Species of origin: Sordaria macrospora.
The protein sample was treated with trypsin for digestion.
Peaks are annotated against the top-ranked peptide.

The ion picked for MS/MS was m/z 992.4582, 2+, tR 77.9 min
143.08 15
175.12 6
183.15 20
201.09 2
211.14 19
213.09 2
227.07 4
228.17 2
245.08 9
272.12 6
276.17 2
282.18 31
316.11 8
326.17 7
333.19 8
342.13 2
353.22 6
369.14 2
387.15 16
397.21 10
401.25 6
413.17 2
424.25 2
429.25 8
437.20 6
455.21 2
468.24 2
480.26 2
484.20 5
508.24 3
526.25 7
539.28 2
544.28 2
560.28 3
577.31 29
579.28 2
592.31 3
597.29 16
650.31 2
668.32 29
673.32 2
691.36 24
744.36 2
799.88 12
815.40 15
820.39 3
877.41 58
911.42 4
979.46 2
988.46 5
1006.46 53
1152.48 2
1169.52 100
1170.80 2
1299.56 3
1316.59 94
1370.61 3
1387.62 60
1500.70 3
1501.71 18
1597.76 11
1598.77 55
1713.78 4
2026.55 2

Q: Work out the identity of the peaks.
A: 175.12 [y1]; 276.17 [y2]; 333.19 [y3]; 480.26 [y4]; 577.31 [y5]; 691.36 [y6]; 820.39 [y7]; 877.41 [y8]; 1006.46 [y9]; 1169.52 [y10]; 1316.59 [y11]; 1387.62 [y12]; 1500.70 [y13]; 1597.76 [y14]; 143.08 [b2]; 272.12 [b3]; 387.15 [b4]; 484.20 [b5]; 597.29 [b6]; 668.32 [b7]; 815.40 [b8]; 560.28 [y5-NH3]; 988.46 [y9-H2O]; 1152.48 [y10-NH3]; 1299.56 [y11-NH3]; 1370.61 [y12-NH3]; 369.14 [b4-H2O]; 579.28 [b6-H2O]; 650.31 [b7-H2O]; 183.15 [internal PL-CO]; 201.09 [internal AE]; 211.14 [internal PL]; 213.09 [internal DP]; 227.07 [internal ED-H2O]; 245.08 [internal ED]; 282.18 [internal PLA]; 316.11 [internal AED]; 326.17 [internal DPL]; 342.13 [internal EDP]; 397.21 [internal DPLA]; 413.17 [internal AEDP]; 429.25 [internal PLAF]; 455.21 [internal EDPL]; 592.31 [internal PLAFY]

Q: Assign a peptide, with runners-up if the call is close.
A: AAEDPLAFYEGENPFGTR, 99%

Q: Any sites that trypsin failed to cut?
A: Missed cleavages: none.

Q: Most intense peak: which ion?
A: The ion observed at m/z 1169.52 is y10. It represents the last 10 residues (YEGENPFGTR), charge 1+.